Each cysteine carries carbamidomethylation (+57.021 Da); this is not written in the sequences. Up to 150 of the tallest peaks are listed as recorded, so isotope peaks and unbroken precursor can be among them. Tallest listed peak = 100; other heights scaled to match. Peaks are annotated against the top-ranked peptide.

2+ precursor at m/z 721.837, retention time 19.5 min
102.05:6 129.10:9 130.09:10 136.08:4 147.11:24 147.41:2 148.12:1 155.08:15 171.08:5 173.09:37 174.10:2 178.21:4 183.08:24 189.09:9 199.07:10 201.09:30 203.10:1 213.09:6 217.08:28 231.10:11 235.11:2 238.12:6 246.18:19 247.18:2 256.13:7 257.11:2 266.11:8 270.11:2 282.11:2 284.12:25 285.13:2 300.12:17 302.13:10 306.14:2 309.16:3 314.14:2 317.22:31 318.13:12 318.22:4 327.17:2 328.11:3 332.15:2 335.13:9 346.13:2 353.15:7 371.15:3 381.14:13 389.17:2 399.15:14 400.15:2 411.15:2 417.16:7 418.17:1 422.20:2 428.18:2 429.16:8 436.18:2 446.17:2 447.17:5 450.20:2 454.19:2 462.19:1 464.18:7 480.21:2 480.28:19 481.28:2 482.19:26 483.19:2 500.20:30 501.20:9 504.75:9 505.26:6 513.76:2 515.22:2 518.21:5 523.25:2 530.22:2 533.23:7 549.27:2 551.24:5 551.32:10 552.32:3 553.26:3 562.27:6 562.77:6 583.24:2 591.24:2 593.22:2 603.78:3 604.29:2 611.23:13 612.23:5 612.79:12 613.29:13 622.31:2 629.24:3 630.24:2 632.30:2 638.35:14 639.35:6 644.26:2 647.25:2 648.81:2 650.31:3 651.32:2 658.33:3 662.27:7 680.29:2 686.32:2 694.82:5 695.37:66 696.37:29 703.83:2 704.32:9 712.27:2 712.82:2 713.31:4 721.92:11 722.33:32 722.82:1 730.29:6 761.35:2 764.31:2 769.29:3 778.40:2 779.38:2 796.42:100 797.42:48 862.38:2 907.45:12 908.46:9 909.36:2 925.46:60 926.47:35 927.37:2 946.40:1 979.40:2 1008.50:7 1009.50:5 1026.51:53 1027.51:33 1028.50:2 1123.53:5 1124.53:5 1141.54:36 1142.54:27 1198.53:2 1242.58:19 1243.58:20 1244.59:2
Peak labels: 147.11 y1 +K | 246.18 y2 +V | 317.22 y3 +A | 480.28 y4 +Y | 551.32 y5 +A | 638.35 y6 +S | 695.37 y7 +G | 796.42 y8 +T | 925.46 y9 +E | 1026.51 y10 +T | 513.76 y10++ | 1141.54 y11 +D | 1242.58 y12 +T | 201.09 b2 +EA | 302.13 b3 +T | 417.16 b4 +D | 518.21 b5 +T | 647.25 b6 +E | 129.10 y1-H2O | 130.09 y1-NH3 | 778.40 y8-H2O | 907.45 y9-H2O | 1008.50 y10-H2O | 504.75 y10-H2O++ | 1123.53 y11-H2O | 562.27 y11-H2O++ | 612.79 y12-H2O++ | 648.81 y13-NH3++ | 183.08 b2-H2O | 284.12 b3-H2O | 399.15 b4-H2O | 500.20 b5-H2O | 629.24 b6-H2O | 730.29 b7-H2O | 102.05 a1 | 173.09 a2 | 389.17 a4 | 189.09 int(TD-CO) | 199.07 int(TD-H2O) | 203.10 int(TE-CO) | 213.09 int(TE-H2O) | 217.08 int(TD) | 231.10 int(TE) | 235.11 int(AY) | 300.12 int(TDT-H2O) | 306.14 int(AYA) | 314.14 int(TET-H2O) | 318.13 int(TDT) | 328.11 int(DTE-H2O) | 332.15 int(TET) | 346.13 int(DTE) | 447.17 int(TDTE) | 136.08 imm Y | 148.12 y1 iso1 | 174.10 a2 iso1 | 247.18 y2 iso1 | 285.13 b3-H2O iso1 | 318.22 y3 iso1 | 400.15 b4-H2O iso1 | 418.17 b4 iso1 | 481.28 y4 iso1 | 501.20 b5-H2O iso1 | 505.26 y10-H2O++ iso1 | 552.32 y5 iso1 | 562.77 y11-H2O++ iso1 | 613.29 y12-H2O++ iso1 | 630.24 b6-H2O iso1 | 639.35 y6 iso1 | 696.37 y7 iso1 | 797.42 y8 iso1 | 908.46 y9-H2O iso1 | 926.47 y9 iso1 | 1009.50 y10-H2O iso1 | 1027.51 y10 iso1 | 1028.50 y10 iso2 | 1124.53 y11-H2O iso1 | 1142.54 y11 iso1 | 1243.58 y12 iso1 | 1244.59 y12 iso2
Peptide matches:
1. EATDTETGSAYAVK (0.99)
Formula: C60H95N15O26
Theoretical neutral mass: 1441.6573 Da
Matched intensity: 78%
Precursor neutral mass: 1441.659 Da
Order not shown by the fragments: E1-A2

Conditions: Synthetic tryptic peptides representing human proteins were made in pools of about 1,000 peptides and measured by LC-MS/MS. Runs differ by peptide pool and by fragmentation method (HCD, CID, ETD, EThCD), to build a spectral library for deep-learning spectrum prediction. Sample details: run type: standard; material: synthetic tryptic peptide pool. The peptide ions were fragmented by HCD; the mass spectrometer was Orbitrap Fusion ETD. Material: synthetic peptides.